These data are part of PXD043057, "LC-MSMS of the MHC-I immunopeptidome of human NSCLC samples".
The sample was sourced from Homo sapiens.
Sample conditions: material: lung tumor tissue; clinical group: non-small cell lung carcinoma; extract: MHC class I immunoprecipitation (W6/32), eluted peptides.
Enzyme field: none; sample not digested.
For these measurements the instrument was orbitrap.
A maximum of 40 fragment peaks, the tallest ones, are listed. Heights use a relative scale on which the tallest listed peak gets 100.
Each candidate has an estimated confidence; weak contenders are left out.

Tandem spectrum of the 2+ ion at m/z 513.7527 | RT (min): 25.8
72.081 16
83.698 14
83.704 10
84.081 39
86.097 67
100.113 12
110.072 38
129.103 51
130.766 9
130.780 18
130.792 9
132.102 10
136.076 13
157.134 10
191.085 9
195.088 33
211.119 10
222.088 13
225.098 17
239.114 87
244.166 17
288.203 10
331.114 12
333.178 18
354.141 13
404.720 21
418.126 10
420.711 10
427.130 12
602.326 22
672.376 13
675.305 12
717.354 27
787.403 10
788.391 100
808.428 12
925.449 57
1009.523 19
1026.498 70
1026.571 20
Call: THADAQDRI
Match probability: 99%
Close rivals: none close
PTMs: none | Precursor mass error: +1.8 ppm | Bonds covered: 6 of 8 | Protein match: PDZ and LIM domain protein 3 (PDLIM3, Q53GG5) | Protein positions: 61-69 | Measured neutral mass: 1025.491 Da
Fragment annotation: 86.097 -> immonium L/I; 110.072 -> immonium H; 132.102 -> y1; 211.119 -> a2; 239.114 -> b2; 288.203 -> y2; 602.326 -> y5; 717.354 -> y6; 788.391 -> y7; 925.449 -> y8; 1026.498 -> prec